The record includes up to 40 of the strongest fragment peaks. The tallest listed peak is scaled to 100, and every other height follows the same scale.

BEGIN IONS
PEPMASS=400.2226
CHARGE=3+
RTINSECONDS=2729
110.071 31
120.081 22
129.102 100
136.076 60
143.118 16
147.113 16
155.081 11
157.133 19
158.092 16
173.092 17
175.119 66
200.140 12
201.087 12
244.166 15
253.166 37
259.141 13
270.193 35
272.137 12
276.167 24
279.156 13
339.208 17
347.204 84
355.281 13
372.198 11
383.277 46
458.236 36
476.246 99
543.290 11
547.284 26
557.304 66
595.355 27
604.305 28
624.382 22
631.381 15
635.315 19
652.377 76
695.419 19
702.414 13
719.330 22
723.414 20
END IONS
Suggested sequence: IRLPN(deam)GAEATR
Conf.: 99%
Calculated monoisotopic mass: 1197.6466 Da; Precursor mass error: -0.5 ppm; Share of listed intensity explained: 63%; Backbone bonds with an ion: 10 of 10; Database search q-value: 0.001; Observed mass: 1197.646 Da
Peak identities: {"y1": 175.119, "y2": 276.167, "y3": 347.204, "y4": 476.246, "y5": 547.284, "y6": 604.305, "y7": 719.330, "y10^2+": 543.290, "b2": 270.193, "b3": 383.277, "b5": 595.355, "b6": 652.377, "b7": 723.414, "y1-NH3": 158.092, "y2-NH3": 259.141, "y4-H2O": 458.236, "b2-NH3": 253.166, "a3": 355.281, "a6": 624.382, "a7": 695.419, "internal-AT-H2O": 155.081, "internal-AT": 173.092, "internal-AE": 201.087}

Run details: The peptides result from digestion with trypsin. Acquisition: HCD on Orbitrap Exploris 480.